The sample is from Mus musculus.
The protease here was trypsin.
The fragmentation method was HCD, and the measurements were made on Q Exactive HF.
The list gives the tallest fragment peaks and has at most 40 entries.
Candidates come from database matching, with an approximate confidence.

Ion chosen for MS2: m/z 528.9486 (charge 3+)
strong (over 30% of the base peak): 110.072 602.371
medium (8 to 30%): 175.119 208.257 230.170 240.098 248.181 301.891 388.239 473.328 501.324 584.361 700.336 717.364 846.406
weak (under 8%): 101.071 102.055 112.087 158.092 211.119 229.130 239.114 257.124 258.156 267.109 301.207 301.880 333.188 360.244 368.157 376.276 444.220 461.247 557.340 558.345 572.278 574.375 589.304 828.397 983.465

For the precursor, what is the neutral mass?
1583.824 Da [(m/z − 1.00728) × 3].

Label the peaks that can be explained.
[(175.119, "y1"), (333.188, "y3"), (461.247, "y4"), (589.304, "y5"), (717.364, "y6"), (846.406, "y7"), (983.465, "y8"), (301.207, "b1"), (388.239, "b2"), (501.324, "b3"), (602.371, "b4"), (158.092, "y1-NH3"), (229.130, "y2-NH3"), (444.220, "y4-NH3"), (572.278, "y5-NH3"), (700.336, "y6-NH3"), (828.397, "y7-H2O"), (584.361, "b4-H2O"), (360.244, "a2"), (473.328, "a3"), (574.375, "a4"), (211.119, "internal-TH-CO"), (239.114, "internal-TH"), (257.124, "internal-QQ"), (267.109, "internal-HE"), (368.157, "internal-THE"), (101.071, "Imm-Q"), (102.055, "Imm-E"), (110.072, "Imm-H"), (112.087, "Imm-R-NH3"), (230.170, "cleaved tag")]

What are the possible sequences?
{"[TMT6plex]-ASLTHEQQQSAR": 0.99}

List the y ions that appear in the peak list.
y1, y3, y4, y5, y6, y7 and y8.

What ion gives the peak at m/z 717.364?
That's y6 at m/z 717.364, in other words the last 6 residues (QQQSAR), charge 1+.

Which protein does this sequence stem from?
MICOS complex subunit Mic25 (Chchd6, Q91VN4), residues 163 to 174.

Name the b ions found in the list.
b1, b2, b3 and b4.